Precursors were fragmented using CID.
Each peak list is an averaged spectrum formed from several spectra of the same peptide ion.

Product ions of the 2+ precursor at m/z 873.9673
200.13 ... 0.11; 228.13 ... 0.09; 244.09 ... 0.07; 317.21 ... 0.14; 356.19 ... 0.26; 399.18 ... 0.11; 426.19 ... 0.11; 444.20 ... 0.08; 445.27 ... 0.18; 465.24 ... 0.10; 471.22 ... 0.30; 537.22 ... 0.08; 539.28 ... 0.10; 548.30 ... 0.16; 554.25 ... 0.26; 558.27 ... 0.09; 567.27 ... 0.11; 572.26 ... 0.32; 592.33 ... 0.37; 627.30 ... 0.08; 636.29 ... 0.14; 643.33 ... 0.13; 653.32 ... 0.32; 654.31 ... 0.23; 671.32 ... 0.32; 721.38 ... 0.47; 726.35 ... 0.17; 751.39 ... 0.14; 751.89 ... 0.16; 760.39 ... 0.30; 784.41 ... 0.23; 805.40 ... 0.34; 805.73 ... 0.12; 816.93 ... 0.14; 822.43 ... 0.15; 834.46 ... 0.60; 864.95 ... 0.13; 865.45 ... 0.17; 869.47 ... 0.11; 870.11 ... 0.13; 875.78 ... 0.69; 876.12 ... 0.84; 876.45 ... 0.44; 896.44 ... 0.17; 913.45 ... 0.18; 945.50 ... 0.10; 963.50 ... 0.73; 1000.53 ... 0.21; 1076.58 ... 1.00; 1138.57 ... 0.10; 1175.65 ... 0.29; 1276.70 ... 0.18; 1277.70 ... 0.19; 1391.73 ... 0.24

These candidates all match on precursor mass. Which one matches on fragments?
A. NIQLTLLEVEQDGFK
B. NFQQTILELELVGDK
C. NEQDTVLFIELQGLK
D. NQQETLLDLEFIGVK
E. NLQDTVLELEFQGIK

(E)

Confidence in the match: confident
Peak annotations: y3 at 317.21, y4 at 445.27, y5 at 592.33, y6 at 721.38, y7 at 834.46, y8 at 963.50, y9 at 1076.58, y10 at 1175.65, y11 at 1276.70, y12 at 1391.73, y13^2 at 760.39, y14^2 at 816.93, b2 at 228.13, b3 at 356.19, b4 at 471.22, b5 at 572.26, b6 at 671.32, b7 at 784.41, b8 at 913.45, y8-H2O at 945.50, y13-H2O^2 at 751.39, y13-NH3^2 at 751.89, b5-H2O at 554.25, b6-H2O at 653.32, b6-NH3 at 654.31, a2 at 200.13, a6 at 643.33, prec-H2O^2 at 864.95, prec-NH3^2 at 865.45, internal QD at 244.09, internal QDTV at 444.20, y11 13C at 1277.70